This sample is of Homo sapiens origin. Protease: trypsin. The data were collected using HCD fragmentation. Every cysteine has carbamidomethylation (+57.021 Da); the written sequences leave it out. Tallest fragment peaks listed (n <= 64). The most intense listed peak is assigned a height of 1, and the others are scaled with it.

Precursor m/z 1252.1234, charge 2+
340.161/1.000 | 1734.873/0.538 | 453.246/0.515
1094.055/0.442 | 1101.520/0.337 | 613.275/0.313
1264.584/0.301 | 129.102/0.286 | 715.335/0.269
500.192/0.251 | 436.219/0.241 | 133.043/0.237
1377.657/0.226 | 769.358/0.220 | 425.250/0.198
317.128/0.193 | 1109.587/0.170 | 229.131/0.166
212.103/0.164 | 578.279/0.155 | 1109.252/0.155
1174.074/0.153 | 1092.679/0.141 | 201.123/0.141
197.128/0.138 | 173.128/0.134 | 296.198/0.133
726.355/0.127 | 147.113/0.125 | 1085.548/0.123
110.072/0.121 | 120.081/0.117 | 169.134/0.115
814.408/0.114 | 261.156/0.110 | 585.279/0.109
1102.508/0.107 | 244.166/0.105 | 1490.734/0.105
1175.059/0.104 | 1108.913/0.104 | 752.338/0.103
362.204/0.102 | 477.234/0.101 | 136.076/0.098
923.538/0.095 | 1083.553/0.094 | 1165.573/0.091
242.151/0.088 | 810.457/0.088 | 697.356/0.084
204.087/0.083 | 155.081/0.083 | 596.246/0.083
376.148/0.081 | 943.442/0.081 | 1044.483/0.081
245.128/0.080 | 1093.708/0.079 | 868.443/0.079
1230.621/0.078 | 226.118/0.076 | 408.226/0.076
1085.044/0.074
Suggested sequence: [+43.0058]-LCPGGQLPFLLYGTEVHTDTNK (99%)
Chemical formula: C111H171N29O35S
Calculated mass: 2502.2213 Da
Precursor error: +4.4 ppm
Intensity explained: 63%
Protein match: Chloride intracellular channel protein 1 (CLIC1, O00299)
Protein positions: 58-79
Species: Homo sapiens
Marked peaks:
ion	m/z
imm(H)	110.072
imm(F)	120.081
a1	129.102
imm(C(cam))	133.043
imm(Y)	136.076
y1	147.113
int. PG	155.081
int. PGG	212.103
int. QL	242.151
int. PF	245.128
y2	261.156
b2	317.128
int. PGGQ	340.161
y3	362.204
int. PGGQL	453.246
y4	477.234
y5	578.279
y6	715.335
b7-NH3	752.338
b7	769.358
y7	814.408
y8	943.442
y9	1044.483
y20-H2O 2+	1085.044
y20-NH3 2+	1085.548
y20 2+	1094.055
y10	1101.520
y21-NH3 2+	1165.573
y21 2+	1174.074
y11	1264.584
y12	1377.657
y13	1490.734
y15	1734.873